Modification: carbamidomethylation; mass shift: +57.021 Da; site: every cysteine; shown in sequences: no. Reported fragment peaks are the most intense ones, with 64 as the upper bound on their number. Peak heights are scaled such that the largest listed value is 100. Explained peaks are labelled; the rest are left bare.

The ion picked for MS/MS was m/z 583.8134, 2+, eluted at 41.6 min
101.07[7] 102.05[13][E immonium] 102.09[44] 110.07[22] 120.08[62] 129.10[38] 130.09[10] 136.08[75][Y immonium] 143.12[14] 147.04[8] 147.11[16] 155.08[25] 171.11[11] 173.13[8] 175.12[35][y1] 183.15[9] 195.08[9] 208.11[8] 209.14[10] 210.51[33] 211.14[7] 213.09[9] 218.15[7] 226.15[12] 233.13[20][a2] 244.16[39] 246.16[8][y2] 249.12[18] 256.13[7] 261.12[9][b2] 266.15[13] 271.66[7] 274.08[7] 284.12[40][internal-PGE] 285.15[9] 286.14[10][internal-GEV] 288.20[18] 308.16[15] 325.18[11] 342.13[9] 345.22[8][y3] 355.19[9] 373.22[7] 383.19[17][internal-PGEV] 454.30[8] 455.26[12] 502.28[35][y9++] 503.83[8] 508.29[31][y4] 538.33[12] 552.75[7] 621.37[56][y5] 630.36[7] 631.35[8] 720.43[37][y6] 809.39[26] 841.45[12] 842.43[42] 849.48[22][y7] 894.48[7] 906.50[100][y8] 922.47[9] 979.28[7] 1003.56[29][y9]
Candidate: YPGEVLYVAR
ID confidence: 0.99
Molecular formula: C55H83N13O15
Precursor mass error: -0.8 ppm
Explained intensity: 44%
Bonds covered: 9 of 9
Source protein: Natterin-4-like (LOC116306141, A0A6P8IY19)
Residues: 48-57
Precursor neutral mass: 1165.612 Da

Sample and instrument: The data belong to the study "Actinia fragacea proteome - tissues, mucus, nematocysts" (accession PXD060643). The sample under study is from Actinia fragacea. Conditions of this sample: extract: SDT buffer protein extract, trypsin digest. The proteins had been digested by trypsin. The mass spectrometer used for acquisition was Q Exactive HF.